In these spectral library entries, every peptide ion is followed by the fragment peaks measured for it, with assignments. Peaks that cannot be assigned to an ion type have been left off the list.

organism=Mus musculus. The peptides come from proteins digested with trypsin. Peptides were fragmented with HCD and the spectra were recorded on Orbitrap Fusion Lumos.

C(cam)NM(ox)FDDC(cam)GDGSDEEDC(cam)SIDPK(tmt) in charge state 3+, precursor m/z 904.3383
133.0428 4 a1
173.1283 4 internal SI-CO
201.1230 2 internal SI
217.0816 2 internal DE-CO
227.0659 1 internal DE-H2O
230.0593 2 internal C(cam)S-H2O
230.1699 7 cleaved tag
237.1676 3 y2++
245.0762 4 internal DE
248.0701 1 internal C(cam)S
275.0807 5 b2
276.0651 2 internal DC(cam)
333.0861 2 internal DC(cam)G
358.1178 2 b3-CH4SO
376.2754 18 y1
405.0893 3 b3-NH3
410.1373 2 internal M(ox)FD
422.1160 11 b3
473.3282 100 y2
476.1816 2 internal DC(cam)SI
525.1614 2 internal M(ox)FDD
541.1902 1 a4
569.1846 4 b4
570.3448 2 y3-H2O
588.3553 14 y3
620.2163 1 b5-CH4SO
667.1859 2 b5-NH3
684.2115 5 b5
701.4395 4 y4
781.2264 2 b6-H2O
782.2123 2 b6-NH3
788.4711 5 y5
799.2375 4 b6
895.2719 1 b7-CH4SO
948.5004 2 y6
959.2690 2 b7
1063.5291 3 y7
1114.2985 1 b9-NH3
1131.3185 2 b9
1192.5718 1 y8
Confidence: high

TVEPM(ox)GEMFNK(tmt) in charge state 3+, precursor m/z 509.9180
120.0807 50 Imm-F
173.1283 35 a2
187.0713 3 internal GE
201.1234 10 b2
230.1700 33 cleaved tag
245.0952 17 internal PM(ox)
302.1169 7 internal PM(ox)G
334.1069 4 internal M(ox)GE
376.2758 46 y1
431.1596 19 internal EPM(ox)G
473.2920 17 y2-NH3
490.3188 100 y2
562.1996 3 internal PM(ox)GEM
620.3597 5 y3-NH3
631.2750 4 b6
637.3873 33 y3
760.3174 6 b7
768.4274 13 y4
954.4894 4 y6
Confidence: fairly high

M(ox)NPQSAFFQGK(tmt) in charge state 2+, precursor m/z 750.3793
120.0808 13 Imm-F
198.0874 10 b2-CH4SO
198.1238 10 internal PQ-CO
216.0980 4 internal QS
226.1187 41 internal PQ
230.1703 36 cleaved tag
245.0591 8 b2-NH3
262.0858 33 b2
287.1354 3 internal QSA
295.1404 23 b3-CH4SO
306.1451 4 internal SAF
313.1509 28 internal PQS
342.1121 10 b3-NH3
359.1387 10 b3
376.2761 31 y1
384.1882 12 internal PQSA
433.2976 81 y2
470.1705 7 b4-NH3
487.1979 4 b4
531.2570 5 internal PQSAF
543.3461 4 y3-H2O
544.3298 17 y3-NH3
561.3563 69 y3
619.8408 5 y9++
708.4246 100 y4
838.4686 5 y5-NH3
855.4927 93 y5
926.5297 52 y6
995.5519 6 y7-H2O
996.5354 5 y7-NH3
1013.5619 90 y7
1123.6085 4 y8-H2O
1124.5939 15 y8-NH3
1141.6201 17 y8
1238.6732 25 y9
Confidence: high

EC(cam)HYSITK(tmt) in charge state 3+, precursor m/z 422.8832
136.0756 24 Imm-Y
223.1076 2 internal YS-CO
230.1700 21 cleaved tag
251.1026 2 internal YS
272.0698 2 b2-H2O
273.1346 7 internal HY-CO
290.0808 2 b2
298.0968 9 internal C(cam)H
301.1295 11 internal HY
330.1160 2 b5-H2O++
359.2491 2 y1-NH3
370.1509 6 internal HYS-H2O
376.2757 75 y1
388.1614 4 internal HYS
409.1288 44 b3-H2O
427.1393 24 b3
459.3125 5 y2-H2O
461.1599 3 internal C(cam)HY
477.3232 100 y2
548.1919 2 internal C(cam)HYS
562.2078 4 a4
572.1919 13 b4-H2O
590.2025 7 b4
590.4070 6 y3
649.2390 2 a5
659.2237 15 b5-H2O
659.4285 2 y4-H2O
677.2344 5 b5
677.4389 3 y4
840.5021 2 y5
Confidence: high

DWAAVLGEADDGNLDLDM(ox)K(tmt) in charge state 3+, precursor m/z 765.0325
143.1177 5 internal AV-CO
159.0763 6 internal GE-CO
159.0915 10 Imm-W
171.1127 7 internal AV
187.0711 15 internal GE
201.1232 9 internal LD-CO
229.1181 8 internal LD
230.1700 32 cleaved tag
242.1496 10 internal AAV
258.1083 9 internal GEA
258.1237 6 internal WA
274.1186 47 a2
284.1030 15 b2-H2O
287.0986 7 internal DGN
300.1554 8 internal LGE
302.0991 6 internal ADD
302.1135 81 b2
329.1609 7 internal WAA
371.1923 7 internal LGEA
373.1506 100 b3
376.2757 48 y1
402.1257 5 internal DDGN
444.1878 63 b4
459.3129 77 y2-CH4SO
515.2614 7 a5
523.3113 37 y2
543.2563 16 b5
574.3398 72 y3-CH4SO
638.3378 45 y3
656.3401 4 b6
687.4238 48 y4-CH4SO
751.4222 29 y4
802.4505 71 y5-CH4SO
848.4383 6 y5-H2O
866.4486 42 y5
915.5341 25 y6-CH4SO
979.5329 16 y6
1029.5769 6 y7-CH4SO
1086.5985 14 y8-CH4SO
1150.5955 7 y8
1201.6257 8 y9-CH4SO
1316.6526 8 y10-CH4SO
1380.6473 5 y10
1387.6908 4 y11-CH4SO
Confidence: high